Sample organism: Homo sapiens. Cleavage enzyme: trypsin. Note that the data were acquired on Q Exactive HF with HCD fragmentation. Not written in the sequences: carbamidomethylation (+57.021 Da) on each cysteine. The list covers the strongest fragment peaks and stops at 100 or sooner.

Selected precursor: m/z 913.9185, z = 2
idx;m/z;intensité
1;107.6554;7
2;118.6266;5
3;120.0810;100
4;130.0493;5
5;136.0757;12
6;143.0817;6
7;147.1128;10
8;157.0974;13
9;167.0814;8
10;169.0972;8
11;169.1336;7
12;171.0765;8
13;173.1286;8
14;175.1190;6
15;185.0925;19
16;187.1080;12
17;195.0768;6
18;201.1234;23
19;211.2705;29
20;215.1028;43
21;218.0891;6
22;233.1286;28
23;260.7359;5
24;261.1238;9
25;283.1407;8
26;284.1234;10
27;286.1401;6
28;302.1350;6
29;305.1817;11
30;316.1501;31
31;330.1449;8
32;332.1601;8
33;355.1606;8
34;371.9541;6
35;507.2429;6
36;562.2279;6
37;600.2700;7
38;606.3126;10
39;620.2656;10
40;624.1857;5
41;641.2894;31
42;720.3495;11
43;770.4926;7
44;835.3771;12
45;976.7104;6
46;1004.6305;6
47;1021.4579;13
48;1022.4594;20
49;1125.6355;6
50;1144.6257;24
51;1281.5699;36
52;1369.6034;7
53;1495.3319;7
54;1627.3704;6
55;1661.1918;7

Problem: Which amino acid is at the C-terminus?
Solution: Lysine, symbol K.

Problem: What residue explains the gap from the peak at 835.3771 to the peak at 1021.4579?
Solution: The peaks are 186.0808 apart, matching tryptophan (W) with residue mass 186.0793.

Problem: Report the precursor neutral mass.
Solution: It comes to 1825.822 Da, via (m/z − 1.00728) × 2.

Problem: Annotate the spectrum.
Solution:
147.1128	y1 +K
305.1817	y3 +SA
507.2429	y5 +SD
606.3126	y6 +V
720.3495	y7 +N
835.3771	y8 +D
1021.4579	y9 +W
1281.5699	y11 +PY
641.2894	y11++
215.1028	b2 +VD
201.1234	y2-NH3
187.1080	a2
157.0974	internal PS-CO
167.0814	internal PS-H2O
185.0925	internal PS
233.1286	internal PY-CO
261.1238	internal PY
284.1234	internal VSD-H2O
302.1350	internal VSD
332.1601	internal FPS
562.2279	internal PYWD
120.0810	F immonium
136.0757	Y immonium

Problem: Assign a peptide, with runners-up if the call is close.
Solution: VDFPSPYWDNVSDSAK (99%)

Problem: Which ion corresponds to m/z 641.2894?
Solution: At m/z 641.2894 the ion is y11++, which denotes the last 11 residues (PYWDNVSDSAK), charge 2+.

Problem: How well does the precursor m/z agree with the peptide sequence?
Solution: The m/z calculates to 913.9152, so the error is +3.6 ppm.

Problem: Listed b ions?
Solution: b2.

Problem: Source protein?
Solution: Serine/threonine-protein kinase DCLK1 (DCLK1, O15075), residues 606 to 621.